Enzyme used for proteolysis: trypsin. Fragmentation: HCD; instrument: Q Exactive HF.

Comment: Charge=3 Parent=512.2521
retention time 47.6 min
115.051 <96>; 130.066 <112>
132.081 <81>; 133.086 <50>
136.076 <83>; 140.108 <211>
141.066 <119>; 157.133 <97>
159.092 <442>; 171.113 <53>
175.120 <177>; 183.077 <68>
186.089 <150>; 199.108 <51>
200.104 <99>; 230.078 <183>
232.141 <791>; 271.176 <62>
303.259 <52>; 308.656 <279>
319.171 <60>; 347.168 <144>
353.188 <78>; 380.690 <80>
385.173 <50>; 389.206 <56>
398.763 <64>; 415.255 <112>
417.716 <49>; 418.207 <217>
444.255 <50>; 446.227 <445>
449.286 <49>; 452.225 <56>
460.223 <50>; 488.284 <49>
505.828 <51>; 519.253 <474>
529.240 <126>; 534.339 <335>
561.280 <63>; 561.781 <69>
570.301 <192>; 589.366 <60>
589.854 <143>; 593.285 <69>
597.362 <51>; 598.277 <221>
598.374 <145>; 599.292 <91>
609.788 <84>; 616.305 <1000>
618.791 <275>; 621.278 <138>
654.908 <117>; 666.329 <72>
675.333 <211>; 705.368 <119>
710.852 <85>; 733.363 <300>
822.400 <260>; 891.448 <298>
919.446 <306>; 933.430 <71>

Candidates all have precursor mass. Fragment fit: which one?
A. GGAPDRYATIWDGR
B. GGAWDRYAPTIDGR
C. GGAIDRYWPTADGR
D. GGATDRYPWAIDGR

GGAIDRYWPTADGR, choice C.

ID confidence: confident
Peak labels: b2 115.051, Imm-Y 136.076, Imm-W 159.092, PT-CO internal 171.113, y1 175.120, b3 186.089, PT internal 199.108, y2 232.141, y6++ 308.656, y3 347.168, PTAD internal 385.173, y4 418.207, b8++ 460.223, y5 519.253, y9++ 561.280, y9++ isotope 561.781, b6 570.301, y10-H2O++ 609.788, y6 616.305, y10++ 618.791, DRYW internal 621.278, y11-H2O++ 666.329, y11++ 675.333, a7 705.368, y12++ 710.852, b7 733.363, a8 891.448, b8 919.446